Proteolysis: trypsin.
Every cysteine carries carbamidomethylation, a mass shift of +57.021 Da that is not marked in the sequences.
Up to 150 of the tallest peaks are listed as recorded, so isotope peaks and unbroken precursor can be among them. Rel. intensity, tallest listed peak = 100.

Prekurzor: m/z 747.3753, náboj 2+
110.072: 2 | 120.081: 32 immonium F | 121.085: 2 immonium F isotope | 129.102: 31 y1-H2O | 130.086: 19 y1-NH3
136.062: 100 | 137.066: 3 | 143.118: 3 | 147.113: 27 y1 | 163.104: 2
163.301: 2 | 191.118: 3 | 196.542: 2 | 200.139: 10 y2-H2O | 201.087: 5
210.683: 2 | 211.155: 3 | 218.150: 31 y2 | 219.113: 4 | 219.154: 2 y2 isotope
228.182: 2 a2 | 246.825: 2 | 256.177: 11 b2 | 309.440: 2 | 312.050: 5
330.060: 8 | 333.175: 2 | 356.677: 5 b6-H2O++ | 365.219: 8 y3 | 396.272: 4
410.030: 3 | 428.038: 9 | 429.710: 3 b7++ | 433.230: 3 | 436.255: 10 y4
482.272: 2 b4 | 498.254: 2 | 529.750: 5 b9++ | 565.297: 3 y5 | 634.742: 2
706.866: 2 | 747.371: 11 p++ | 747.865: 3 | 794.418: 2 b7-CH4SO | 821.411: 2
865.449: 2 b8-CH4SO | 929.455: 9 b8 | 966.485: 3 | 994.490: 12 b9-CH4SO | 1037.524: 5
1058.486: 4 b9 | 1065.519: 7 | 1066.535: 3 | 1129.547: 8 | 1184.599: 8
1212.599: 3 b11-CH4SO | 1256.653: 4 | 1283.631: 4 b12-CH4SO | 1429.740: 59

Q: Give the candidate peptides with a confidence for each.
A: RVPETM[+15.9949]QAEAFAK
Certainty: secure, 99%

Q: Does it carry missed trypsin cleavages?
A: The sequence shows 1: after R1.

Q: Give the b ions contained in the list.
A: b2, b4, b7, b8 and b9.

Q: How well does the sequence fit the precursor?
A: The calculated value is m/z 747.3745, and the resulting error is +1.1 ppm.